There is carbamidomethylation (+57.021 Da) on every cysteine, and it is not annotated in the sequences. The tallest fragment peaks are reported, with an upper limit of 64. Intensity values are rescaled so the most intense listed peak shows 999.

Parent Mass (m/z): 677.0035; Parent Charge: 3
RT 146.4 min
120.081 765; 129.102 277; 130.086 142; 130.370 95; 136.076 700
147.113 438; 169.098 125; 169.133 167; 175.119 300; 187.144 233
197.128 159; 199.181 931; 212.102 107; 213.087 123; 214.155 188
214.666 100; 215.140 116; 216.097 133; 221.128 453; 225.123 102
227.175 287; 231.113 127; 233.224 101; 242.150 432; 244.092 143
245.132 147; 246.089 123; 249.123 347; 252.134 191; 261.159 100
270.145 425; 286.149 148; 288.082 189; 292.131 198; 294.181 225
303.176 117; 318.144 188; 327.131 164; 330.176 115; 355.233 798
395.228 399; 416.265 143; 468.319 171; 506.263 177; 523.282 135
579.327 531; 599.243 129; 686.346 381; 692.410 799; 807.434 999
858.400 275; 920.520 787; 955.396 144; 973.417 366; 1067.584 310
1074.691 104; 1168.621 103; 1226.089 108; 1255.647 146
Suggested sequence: LIQLMNETLDGDYQTFK
Posterior probability: 0.99
Modified residues: none
Calculated monoisotopic mass: 2027.9874 Da
Precursor mass error: +0.6 ppm
Intensity explained: 41%
Bond coverage: 10 of 16
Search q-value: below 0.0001
From protein: Pyruvate dehydrogenase E1 component (aceE, B4F0Y8)
Protein's organism: Proteus mirabilis
Stretches of unproven order: M5-L9, G11-D12
Labelled peaks:
- a2, 199.18
- b3, 355.23
- Imm-F, 120.08
- Imm-Y, 136.08
- y1, 147.11
- y3, 395.23
- y5, 686.35
- y8, 973.42
- b2, 227.18
- y1-H2O, 129.10
- y7, 858.40
- y2, 294.18
- internal DGD, 288.08
- y4-NH3, 506.26
- b4, 468.32
- y1-NH3, 130.09
- y4, 523.28

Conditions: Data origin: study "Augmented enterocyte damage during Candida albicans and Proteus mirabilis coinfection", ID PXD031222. Species listed for the study: Candida albicans and Proteus mirabilis HI4320. Sample details: strain: HI4320; medium: KBM cell culture medium; treatment: none (unconditioned medium); time: 5 h. enzyme=trypsin. Acquired on Q Exactive HF.